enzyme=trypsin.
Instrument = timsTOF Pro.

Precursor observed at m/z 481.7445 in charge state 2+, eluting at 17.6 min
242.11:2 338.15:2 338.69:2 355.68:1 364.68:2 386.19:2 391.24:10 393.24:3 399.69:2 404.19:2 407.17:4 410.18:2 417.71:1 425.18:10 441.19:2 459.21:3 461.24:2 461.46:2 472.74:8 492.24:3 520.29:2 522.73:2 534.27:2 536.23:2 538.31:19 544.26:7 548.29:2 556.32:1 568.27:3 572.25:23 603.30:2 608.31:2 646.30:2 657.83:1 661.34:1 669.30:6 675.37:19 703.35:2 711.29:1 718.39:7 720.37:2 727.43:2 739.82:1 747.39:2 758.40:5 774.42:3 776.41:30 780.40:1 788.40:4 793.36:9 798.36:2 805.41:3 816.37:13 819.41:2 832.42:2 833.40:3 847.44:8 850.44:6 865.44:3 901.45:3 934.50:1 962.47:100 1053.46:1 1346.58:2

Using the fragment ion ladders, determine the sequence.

The precursor, m/z 481.7445 with charge state 2+, has neutral mass 961.474 Da.

y series, read from the C-terminus, starting from water plus a proton (19.018):
y? 391.24: +372.22 = a gap that this step does not resolve
y? 538.31: +147.07 = F
y? 675.37: +137.06 = H
y? 776.41: +101.04 = T
y? 847.44: +71.03 = A
Step from the final y ion to the whole peptide (MH+): 115.04 = D

b ladder from the N-terminus, baseline proton = 1.007:
b? 425.18: +424.17 = a gap that this step does not resolve
b? 572.25: +147.07 = F
b? 669.30: +97.05 = P
b? 816.37: +147.07 = F
MH+ less water exceeds the last b ion by 128.10, corresponding to K

The match is DATHFPFK (calculated mass 961.466 Da).

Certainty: very high, 99%
Ions assigned: {"y3": 391.24, "y4": 538.31, "y5": 675.37, "y6": 776.41, "y7": 847.44, "b4": 425.18, "b5": 572.25, "b6": 669.30, "b7": 816.37, "y4-H2O": 520.29, "y6-H2O": 758.40, "b4-H2O": 407.17, "b7-H2O": 798.36, "parent-H2O++": 472.74, "parent": 962.47}